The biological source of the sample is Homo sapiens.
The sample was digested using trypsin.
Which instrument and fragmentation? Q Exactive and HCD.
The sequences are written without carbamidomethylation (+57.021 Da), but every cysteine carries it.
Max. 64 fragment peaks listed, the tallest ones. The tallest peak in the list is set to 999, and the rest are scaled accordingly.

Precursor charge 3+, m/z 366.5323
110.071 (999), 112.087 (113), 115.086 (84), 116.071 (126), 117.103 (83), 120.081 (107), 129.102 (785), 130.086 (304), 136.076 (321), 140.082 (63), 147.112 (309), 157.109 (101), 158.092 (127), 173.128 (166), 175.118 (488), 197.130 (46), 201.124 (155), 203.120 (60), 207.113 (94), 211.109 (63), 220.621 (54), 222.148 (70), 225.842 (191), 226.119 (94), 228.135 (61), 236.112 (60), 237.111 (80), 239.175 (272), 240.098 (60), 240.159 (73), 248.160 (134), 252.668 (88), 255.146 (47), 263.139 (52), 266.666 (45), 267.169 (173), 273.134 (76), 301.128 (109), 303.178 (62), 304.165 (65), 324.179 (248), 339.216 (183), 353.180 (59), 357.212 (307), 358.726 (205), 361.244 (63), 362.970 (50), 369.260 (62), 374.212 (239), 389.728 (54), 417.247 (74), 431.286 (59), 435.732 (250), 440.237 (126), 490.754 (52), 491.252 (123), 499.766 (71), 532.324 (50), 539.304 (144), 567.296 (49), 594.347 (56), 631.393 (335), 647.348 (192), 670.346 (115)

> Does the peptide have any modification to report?
Modifications to report: none.

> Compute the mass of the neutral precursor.
1096.575 Da, the result of (m/z minus 1.00728) times 3.

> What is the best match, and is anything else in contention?
VQSLMVHQR
Confidence: very high, 99%

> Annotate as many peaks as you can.
imm. H at 110.071; imm. R-NH3 at 112.087; y(1)-H2O at 157.109; y(1)-NH3 at 158.092; y(1) at 175.118; b(2)-NH3 at 211.109; y(3) 2+ at 220.621; b(2) at 228.135; y(2) at 303.178; y(7) 2+ at 435.732; y(3) at 440.237; y(8)-H2O 2+ at 490.754; y(8)-NH3 2+ at 491.252; y(8) 2+ at 499.766; y(4) at 539.304; y(5) at 670.346